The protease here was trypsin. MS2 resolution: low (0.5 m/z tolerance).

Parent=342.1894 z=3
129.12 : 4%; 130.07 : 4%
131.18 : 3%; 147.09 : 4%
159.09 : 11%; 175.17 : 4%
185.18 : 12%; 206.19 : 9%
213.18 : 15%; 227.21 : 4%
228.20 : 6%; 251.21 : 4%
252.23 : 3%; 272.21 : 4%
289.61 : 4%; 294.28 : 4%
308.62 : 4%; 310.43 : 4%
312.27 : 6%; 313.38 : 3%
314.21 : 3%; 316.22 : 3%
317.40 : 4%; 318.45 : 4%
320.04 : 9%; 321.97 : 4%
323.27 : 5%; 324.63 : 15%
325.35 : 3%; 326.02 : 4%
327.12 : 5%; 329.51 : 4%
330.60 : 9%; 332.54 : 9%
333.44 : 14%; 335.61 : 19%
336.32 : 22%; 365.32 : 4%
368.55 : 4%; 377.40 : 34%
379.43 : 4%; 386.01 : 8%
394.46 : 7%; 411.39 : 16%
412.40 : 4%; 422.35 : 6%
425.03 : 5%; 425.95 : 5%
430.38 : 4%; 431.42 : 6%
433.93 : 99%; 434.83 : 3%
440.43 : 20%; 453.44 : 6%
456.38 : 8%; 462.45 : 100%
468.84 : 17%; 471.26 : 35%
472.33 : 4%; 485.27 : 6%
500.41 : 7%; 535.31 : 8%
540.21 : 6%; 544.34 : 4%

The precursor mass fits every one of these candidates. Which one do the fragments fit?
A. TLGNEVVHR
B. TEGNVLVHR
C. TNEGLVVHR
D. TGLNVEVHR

The answer is D, TGLNVEVHR. b and y ions matched in the spectrum: 10 for A, 6 for B, 6 for C and 14 for D.

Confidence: 99%
Fragment matches:
159.09,b2+
175.17,y1+
206.19,y3++
272.21,b3+
312.27,y2+
320.04,y5++
336.32,precursor-H2O+++
377.40,y6++
386.01,b4+
411.39,y3+
412.40,y3+ isotope
433.93,y7++
462.45,y8++
485.27,b5+
540.21,y4+